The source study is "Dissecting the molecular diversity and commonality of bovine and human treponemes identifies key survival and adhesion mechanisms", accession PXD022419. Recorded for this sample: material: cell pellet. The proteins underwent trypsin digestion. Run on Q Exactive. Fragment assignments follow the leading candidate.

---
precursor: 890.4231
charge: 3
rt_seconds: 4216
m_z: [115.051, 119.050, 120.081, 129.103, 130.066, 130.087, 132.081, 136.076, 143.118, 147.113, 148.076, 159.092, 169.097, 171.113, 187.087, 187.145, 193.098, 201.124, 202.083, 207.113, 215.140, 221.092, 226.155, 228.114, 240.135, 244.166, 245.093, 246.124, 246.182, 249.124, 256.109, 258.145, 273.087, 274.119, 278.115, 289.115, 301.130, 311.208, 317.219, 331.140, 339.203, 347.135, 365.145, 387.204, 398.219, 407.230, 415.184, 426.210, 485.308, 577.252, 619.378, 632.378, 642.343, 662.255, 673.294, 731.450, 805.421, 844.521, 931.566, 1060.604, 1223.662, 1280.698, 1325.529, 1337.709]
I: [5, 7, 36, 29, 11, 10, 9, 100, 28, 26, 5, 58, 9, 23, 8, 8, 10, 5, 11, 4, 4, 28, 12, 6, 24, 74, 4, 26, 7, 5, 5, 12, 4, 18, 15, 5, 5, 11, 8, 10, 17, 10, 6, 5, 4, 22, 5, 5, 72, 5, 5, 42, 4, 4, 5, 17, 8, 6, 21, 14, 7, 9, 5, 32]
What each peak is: 120.081 [F immonium], 129.103 [y1-H2O], 130.087 [y1-NH3], 136.076 [Y immonium], 147.113 [y1], 193.098 [a2], 202.083 [int(GGS)], 221.092 [b2], 226.155 [y2-H2O], 244.166 [y2], 278.115 [b3], 289.115 [int(SNS)], 347.135 [b4-H2O], 365.145 [b4], 407.230 [y3], 415.184 [int(DADI)], 619.378 [y5]
Candidate: YGGSFTISNSMEEAFKDADIVYPK (prob. 90%)
PTMs: none | Theoretical neutral mass: 2668.2367 Da | Mass error: +4.0 ppm | Cleavages seen: 7 of 23 | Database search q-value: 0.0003
Probably co-isolated: AVSWGGYESLVFPAAVK (2+), giving 171.113 [b2], 246.182 [y2], 258.145 [b3], 317.219 [y3], 485.308 [y5], 632.378 [y6], 731.450 [y7], 931.566 [y9], 1060.604 [y10], 1223.662 [y11], 1280.698 [y12], 1337.709 [y13]